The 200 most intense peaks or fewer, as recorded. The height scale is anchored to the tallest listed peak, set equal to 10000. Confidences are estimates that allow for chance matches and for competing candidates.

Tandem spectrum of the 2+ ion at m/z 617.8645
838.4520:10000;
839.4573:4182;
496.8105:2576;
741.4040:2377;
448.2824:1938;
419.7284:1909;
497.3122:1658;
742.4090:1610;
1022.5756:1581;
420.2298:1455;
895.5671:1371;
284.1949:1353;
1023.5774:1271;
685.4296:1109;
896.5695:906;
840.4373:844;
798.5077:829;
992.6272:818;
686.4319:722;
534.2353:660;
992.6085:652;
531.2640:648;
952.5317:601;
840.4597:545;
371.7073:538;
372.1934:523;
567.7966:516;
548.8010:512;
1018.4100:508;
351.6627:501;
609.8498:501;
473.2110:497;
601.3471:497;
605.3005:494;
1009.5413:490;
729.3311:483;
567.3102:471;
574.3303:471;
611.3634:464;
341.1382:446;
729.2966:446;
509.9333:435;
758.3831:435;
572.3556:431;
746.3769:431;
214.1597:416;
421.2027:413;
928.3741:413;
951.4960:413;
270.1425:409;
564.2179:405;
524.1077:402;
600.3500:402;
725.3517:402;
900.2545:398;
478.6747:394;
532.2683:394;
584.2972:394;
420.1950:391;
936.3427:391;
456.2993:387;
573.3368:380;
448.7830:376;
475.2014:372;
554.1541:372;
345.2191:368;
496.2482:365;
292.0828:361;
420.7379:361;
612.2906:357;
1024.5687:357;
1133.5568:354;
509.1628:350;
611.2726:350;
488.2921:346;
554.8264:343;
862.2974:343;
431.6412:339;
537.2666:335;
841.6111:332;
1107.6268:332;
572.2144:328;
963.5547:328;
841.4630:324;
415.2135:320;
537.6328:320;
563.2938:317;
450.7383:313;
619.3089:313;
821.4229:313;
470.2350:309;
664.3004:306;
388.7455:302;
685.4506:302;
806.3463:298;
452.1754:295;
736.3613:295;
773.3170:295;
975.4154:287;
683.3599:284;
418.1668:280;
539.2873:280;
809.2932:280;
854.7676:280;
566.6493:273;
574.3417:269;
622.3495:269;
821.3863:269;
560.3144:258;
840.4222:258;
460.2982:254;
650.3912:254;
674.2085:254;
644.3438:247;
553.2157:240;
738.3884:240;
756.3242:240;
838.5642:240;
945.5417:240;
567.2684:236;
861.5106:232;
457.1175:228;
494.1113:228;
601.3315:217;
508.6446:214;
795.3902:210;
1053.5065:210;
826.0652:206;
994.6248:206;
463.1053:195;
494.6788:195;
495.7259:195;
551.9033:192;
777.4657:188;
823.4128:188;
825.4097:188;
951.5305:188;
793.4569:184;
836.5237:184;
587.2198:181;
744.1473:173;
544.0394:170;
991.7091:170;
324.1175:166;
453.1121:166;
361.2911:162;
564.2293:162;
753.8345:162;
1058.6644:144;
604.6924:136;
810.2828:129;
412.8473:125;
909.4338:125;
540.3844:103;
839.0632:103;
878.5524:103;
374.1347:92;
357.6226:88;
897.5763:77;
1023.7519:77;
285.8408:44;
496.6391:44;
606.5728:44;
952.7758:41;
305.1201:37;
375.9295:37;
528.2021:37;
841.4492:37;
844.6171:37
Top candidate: VIALPPLC[+57.0215]VPR
Certainty: 99%
Modified residues: carbamidomethylation on C8; Elemental formula: C57H99N15O13S; Intensity explained: 35%; Backbone bonds with an ion: 7 of 10; Precursor neutral mass: 1233.714 Da; Order taken from the database: V1-I2, C8-V9, P10-R11
Peak assignments:
y4: 531.2640
y5: 644.3438
y6: 741.4040
y7: 838.4520
y7 2+: 419.7284
y8: 951.5305
y9: 1022.5756
b3: 284.1949
b9: 963.5547
y7-NH3: 821.4229
b9-H2O: 945.5417
internal PLC[+57.0215]V: 470.2350
y7 2+ isotope: 420.2298
y4 isotope: 532.2683
y6 isotope: 742.4090
y7 isotope: 839.4573
y7 2nd isotope: 840.4597
y7 3rd isotope: 841.4630
y9 isotope: 1023.5774

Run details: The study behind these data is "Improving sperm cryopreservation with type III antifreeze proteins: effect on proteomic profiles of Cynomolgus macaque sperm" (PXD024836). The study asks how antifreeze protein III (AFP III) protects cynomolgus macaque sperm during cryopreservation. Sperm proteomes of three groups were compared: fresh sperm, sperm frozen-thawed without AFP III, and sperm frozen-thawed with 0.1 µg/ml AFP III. Sample conditions: organism: Macaca fascicularis; material: sperm. Proteins were digested with trypsin. Instrument for these spectra: timsTOF Pro.